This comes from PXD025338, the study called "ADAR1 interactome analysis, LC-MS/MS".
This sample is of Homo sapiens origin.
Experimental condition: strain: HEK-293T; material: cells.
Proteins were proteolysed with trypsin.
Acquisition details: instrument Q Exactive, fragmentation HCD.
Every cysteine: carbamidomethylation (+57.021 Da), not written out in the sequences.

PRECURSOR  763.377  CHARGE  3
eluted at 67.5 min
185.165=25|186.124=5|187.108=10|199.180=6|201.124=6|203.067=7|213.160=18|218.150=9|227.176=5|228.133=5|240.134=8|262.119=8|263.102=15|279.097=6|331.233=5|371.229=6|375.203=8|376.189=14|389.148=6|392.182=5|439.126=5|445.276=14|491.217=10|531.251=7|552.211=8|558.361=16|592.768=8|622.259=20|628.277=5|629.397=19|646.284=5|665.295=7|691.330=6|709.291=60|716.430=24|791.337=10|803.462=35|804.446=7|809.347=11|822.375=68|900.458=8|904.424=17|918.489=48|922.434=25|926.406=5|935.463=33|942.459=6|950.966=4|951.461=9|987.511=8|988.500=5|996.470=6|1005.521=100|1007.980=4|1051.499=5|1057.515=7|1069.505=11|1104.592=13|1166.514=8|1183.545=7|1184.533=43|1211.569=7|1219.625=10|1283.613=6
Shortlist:
1. EKICDYLFN(deam)VSDSSALNLAK (almost certain)
Modified residues: deamidation on N9
Elemental formula: C100H158N24O35S
Theoretical neutral mass: 2287.1042 Da
Explained intensity: 61%
Fragment annotation:
185.165=25 [n/a]|186.124=5 [n/a]|187.108=10 [int(VS)]|199.180=6 [n/a]|201.124=6 [y2-NH3]|203.067=7 [int(SD)]|213.160=18 [n/a]|218.150=9 [y2]|227.176=5 [n/a]|228.133=5 [int(LN)]|240.134=8 [b2-H2O]|262.119=8 [n/a]|263.102=15 [int(FN(deam))]|279.097=6 [int(DY)]|331.233=5 [y3]|371.229=6 [b3]|375.203=8 [n/a]|376.189=14 [int(LFN(deam))]|389.148=6 [int(ICD)]|392.182=5 [int(DYL)]|439.126=5 [int(CDY)]|445.276=14 [y4]|491.217=10 [n/a]|531.251=7 [n/a]|552.211=8 [int(ICDY)]|558.361=16 [y5]|592.768=8 [b9(2+)]|622.259=20 [n/a]|628.277=5 [b5-H2O]|629.397=19 [y6]|646.284=5 [b5]|665.295=7 [n/a]|691.330=6 [n/a]|709.291=60 [n/a]|716.430=24 [y7]|791.337=10 [b6-H2O]|803.462=35 [y8]|804.446=7 [n/a]|809.347=11 [b6]|822.375=68 [n/a]|900.458=8 [n/a]|904.424=17 [b7-H2O]|918.489=48 [y9]|922.434=25 [b7]|926.406=5 [n/a]|935.463=33 [n/a]|942.459=6 [n/a]|950.966=4 [n/a]|951.461=9 [n/a]|987.511=8 [y10-H2O]|988.500=5 [y10-NH3]|996.470=6 [n/a]|1005.521=100 [y10]|1007.980=4 [n/a]|1051.499=5 [b8-H2O]|1057.515=7 [n/a]|1069.505=11 [b8]|1104.592=13 [y11]|1166.514=8 [b9-H2O]|1183.545=7 [n/a]|1184.533=43 [b9]|1211.569=7 [n/a]|1219.625=10 [y12]|1283.613=6 [n/a]